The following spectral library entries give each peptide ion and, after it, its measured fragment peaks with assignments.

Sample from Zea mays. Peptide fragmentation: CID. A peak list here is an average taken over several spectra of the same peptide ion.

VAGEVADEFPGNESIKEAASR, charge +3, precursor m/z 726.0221
moz=171.116 | i=11 | ion=b2
moz=258.114 | i=8 | ion=int(AGE)
moz=316.118 | i=13 | ion=int(ADE)
moz=357.185 | i=28 | ion=b4
moz=629.827 | i=78 | ion=y12 2+
moz=661.356 | i=8 | ion=y6
moz=703.362 | i=27 | ion=y13 2+
moz=767.884 | i=8 | ion=y14 2+
moz=774.444 | i=8 | ion=y7
moz=825.403 | i=27 | ion=y15 2+
moz=860.926 | i=29 | ion=y16 2+
moz=861.434 | i=86
moz=861.900 | i=7
moz=1161.596 | i=21 | ion=y11
moz=1258.649 | i=100 | ion=y12
Match confidence: almost certain, 99%

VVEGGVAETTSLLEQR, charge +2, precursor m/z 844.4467
moz=315.160 | i=11
moz=328.180 | i=13 | ion=b3
moz=414.230 | i=13 | ion=a5
moz=424.212 | i=11 | ion=b5-H2O
moz=432.213 | i=25 | ion=y3
moz=442.223 | i=55 | ion=b5
moz=496.265 | i=10
moz=513.257 | i=16
moz=513.295 | i=34 | ion=a6
moz=541.290 | i=56 | ion=b6
moz=545.295 | i=37 | ion=y4
moz=584.330 | i=12 | ion=a7
moz=612.325 | i=30 | ion=b7
moz=642.298 | i=14
moz=658.376 | i=20 | ion=y5
moz=736.359 | i=12 | ion=y14-H2O 2+
moz=741.367 | i=27 | ion=b8
moz=745.370 | i=63 | ion=y14 2+
moz=745.406 | i=51 | ion=y6
moz=835.431 | i=17 | ion=precursor-H2O 2+
moz=835.928 | i=22 | ion=precursor-NH3 2+
moz=842.416 | i=18 | ion=b9
moz=846.453 | i=55 | ion=y7
moz=947.504 | i=80 | ion=y8
moz=1076.546 | i=52 | ion=y9
moz=1147.580 | i=100 | ion=y10
moz=1246.647 | i=14 | ion=y11
moz=1304.672 | i=11
moz=1360.686 | i=18 | ion=y13
Match confidence: almost certain, 99%